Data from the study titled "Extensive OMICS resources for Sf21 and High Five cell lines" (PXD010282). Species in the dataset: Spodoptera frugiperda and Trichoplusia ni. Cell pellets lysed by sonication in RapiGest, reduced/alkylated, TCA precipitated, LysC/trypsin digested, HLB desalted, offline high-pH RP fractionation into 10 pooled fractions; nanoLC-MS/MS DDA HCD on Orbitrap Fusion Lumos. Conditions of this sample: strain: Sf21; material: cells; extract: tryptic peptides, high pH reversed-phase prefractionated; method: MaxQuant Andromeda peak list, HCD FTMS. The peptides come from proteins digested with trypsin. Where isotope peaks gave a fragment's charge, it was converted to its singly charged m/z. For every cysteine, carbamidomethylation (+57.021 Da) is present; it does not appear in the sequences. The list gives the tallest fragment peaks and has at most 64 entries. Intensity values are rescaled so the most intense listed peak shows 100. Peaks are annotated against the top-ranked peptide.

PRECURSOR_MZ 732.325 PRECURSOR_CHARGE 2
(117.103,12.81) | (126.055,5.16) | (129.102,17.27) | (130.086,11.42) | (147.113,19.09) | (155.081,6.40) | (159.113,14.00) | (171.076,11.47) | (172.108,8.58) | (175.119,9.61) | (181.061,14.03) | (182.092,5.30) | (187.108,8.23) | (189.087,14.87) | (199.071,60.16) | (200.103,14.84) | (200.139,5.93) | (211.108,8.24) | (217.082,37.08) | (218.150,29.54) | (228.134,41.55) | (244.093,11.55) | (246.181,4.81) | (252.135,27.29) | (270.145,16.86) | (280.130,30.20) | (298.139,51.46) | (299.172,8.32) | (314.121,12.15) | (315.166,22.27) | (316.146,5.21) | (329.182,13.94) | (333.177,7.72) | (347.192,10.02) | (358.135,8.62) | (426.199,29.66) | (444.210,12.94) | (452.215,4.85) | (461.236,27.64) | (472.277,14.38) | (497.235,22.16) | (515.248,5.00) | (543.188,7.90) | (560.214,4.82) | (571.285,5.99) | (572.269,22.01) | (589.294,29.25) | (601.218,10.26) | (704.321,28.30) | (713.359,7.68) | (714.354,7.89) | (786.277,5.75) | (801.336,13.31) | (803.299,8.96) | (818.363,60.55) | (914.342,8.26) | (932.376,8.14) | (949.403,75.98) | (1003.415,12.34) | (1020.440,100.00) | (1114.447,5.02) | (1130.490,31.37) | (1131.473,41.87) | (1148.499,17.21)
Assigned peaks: 147.113: y1 | 218.150: y2 | 347.192: y3 | 461.236: y4 | 589.294: y5 | 704.321: y6 | 818.363: y7 | 949.403: y8 | 1020.440: y9 | 1148.499: y10 | 217.082: b2 | 444.210: b4 | 515.248: b5 | 1003.415: b9 | 129.102: y1-H2O | 130.086: y1-NH3 | 200.139: y2-H2O | 329.182: y3-H2O | 571.285: y5-H2O | 572.269: y5-NH3 | 801.336: y7-NH3 | 932.376: y8-NH3 | 1130.490: y10-H2O | 1131.473: y10-NH3 | 199.071: b2-H2O | 298.139: b3-H2O | 426.199: b4-H2O | 497.235: b5-H2O | 189.087: a2 | 159.113: int(SV-CO) | 172.108: int(QA-CO) | 187.108: int(SV) | 200.103: int(QA) | 228.134: int(VQ) | 244.093: int(DQ) | 299.172: int(VQA) | 315.166: int(SVQ) | 358.135: int(NDQ)
Proposed sequence: ESVQAMNDQNEAK, high
Modifications: none | Molecular formula: C57H94N18O25S | Monoisotopic mass: 1462.6358 Da | Matched intensity: 78% | Bonds covered: 11 of 12 | Measured neutral mass: 1462.635 Da | Residues whose order the peaks leave open: E1-S2